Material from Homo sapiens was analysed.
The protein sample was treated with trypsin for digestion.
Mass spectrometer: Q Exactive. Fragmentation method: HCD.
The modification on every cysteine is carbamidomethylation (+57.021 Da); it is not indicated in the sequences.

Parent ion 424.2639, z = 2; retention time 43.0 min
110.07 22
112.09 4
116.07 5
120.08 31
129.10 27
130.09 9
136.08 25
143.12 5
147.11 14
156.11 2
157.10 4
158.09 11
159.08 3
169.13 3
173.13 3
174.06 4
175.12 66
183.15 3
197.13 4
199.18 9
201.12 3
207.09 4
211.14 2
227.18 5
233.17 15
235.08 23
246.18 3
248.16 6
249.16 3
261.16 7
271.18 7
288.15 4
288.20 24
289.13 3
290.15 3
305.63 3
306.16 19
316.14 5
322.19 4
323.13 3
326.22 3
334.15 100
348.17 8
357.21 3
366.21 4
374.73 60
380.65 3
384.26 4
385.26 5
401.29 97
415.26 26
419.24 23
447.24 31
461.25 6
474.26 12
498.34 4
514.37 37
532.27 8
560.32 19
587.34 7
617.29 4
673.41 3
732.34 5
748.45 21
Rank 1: VD[-18.0106]HLLLR
Certainty: 90%
Formula: C39H66N12O9 | Theoretical neutral mass: 846.5076 Da | Precursor mass error: +6.7 ppm | Measured neutral mass: 846.513 Da
Fragment matches: 175.12 is y1 | 288.20 is y2 | 401.29 is y3 | 514.37 is y4 | 326.22 is y5++ | 748.45 is y6 | 374.73 is y6++ | 334.15 is b3 | 447.24 is b4 | 560.32 is b5 | 673.41 is b6 | 158.09 is y1-NH3 | 271.18 is y2-NH3 | 384.26 is y3-NH3 | 366.21 is y6-NH3++ | 316.14 is b3-H2O | 306.16 is a3 | 419.24 is a4 | 415.26 is p-H2O++ | 199.18 is int. LL-CO | 207.09 is int. D[-18.0106]H-CO | 227.18 is int. LL | 235.08 is int. D[-18.0106]H | 348.17 is int. D[-18.0106]HL | 461.25 is int. D[-18.0106]HLL | 110.07 is imm(H) | 112.09 is imm(R-NH3)